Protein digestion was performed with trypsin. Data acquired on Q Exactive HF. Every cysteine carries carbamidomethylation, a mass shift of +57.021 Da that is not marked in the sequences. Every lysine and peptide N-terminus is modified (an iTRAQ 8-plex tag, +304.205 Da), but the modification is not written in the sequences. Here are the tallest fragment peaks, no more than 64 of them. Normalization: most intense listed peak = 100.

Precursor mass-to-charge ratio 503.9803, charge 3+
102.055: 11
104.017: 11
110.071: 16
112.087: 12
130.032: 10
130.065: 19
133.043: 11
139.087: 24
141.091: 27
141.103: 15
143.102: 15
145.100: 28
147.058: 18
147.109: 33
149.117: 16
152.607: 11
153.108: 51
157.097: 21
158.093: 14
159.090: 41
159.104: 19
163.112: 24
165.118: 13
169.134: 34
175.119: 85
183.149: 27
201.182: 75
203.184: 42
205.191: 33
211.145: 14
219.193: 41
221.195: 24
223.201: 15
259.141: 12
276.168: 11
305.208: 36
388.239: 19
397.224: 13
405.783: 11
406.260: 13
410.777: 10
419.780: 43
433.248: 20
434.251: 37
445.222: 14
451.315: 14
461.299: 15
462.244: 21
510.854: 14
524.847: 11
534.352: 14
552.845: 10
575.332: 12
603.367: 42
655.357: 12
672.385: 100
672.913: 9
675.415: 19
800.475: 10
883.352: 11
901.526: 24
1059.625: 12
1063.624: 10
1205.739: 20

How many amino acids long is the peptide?
The peptide is 7 residues long.

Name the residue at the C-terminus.
Arginine, i.e. R.

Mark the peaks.
175.119 y1, 276.168 y2, 462.244 y3, 575.332 y4, 672.385 y5, 552.845 y6^2, 406.260 b1, 419.780 b2^2, 524.847 b4^2, 158.093 y1-NH3, 259.141 y2-NH3, 445.222 y3-NH3, 655.357 y5-NH3, 410.777 b2-H2O^2, 397.224 int(PIW), 112.087 imm(R-NH3), 159.090 imm(W)

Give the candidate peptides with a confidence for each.
TKPIWTR
Posterior probability: 0.99

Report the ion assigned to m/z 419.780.
m/z 419.780 is due to b2^2, that is, the first 2 residues (TK), charge 2+.

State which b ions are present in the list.
b1, b2 and b4.

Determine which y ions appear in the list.
y1, y2, y3, y4, y5 and y6.

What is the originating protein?
Histidine kinase/HSP90-like ATPase domain-containing protein (A0A8C2PHA7), residues 396 to 402; number of other genes with the same peptide: 9.